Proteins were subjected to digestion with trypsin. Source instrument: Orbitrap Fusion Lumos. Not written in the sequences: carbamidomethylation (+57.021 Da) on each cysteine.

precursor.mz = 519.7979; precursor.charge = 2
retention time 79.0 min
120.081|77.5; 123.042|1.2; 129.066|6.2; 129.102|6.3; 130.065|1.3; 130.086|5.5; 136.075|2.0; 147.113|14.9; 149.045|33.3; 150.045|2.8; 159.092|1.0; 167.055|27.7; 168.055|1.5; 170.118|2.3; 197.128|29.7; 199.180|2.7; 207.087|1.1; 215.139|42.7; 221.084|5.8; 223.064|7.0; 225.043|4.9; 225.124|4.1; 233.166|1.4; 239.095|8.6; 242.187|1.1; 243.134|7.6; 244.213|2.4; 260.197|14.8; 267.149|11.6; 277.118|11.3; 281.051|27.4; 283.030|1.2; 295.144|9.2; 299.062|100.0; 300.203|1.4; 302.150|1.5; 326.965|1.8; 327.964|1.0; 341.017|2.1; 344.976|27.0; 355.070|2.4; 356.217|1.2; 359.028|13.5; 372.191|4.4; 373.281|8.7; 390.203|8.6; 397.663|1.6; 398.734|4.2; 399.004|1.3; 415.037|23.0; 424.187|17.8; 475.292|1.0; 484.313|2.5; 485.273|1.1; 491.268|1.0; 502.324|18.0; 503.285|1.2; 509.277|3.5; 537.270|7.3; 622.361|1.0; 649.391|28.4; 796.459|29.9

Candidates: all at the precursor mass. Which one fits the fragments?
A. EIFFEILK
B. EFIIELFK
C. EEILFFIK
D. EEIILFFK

EIFFEILK, labeled A. Ion types: b and y; matched: 10 for A, 5 for B, 2 for C and 1 for D.

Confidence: almost certain
Annotation:
imm. F	120.081
y1-H2O	129.102
y1-NH3	130.086
y1	147.113
a2	215.139
b2-H2O	225.124
y2-H2O	242.187
b2	243.134
y2	260.197
internal-FF-CO	267.149
internal-FE	277.118
internal-FF	295.144
internal-EIL	356.217
b3-H2O	372.191
y3	373.281
b3	390.203
y6 2+	398.734
internal-FFE	424.187
y4-H2O	484.313
y4	502.324
internal-FEIL	503.285
a4	509.277
b4	537.270
y5	649.391
y6	796.459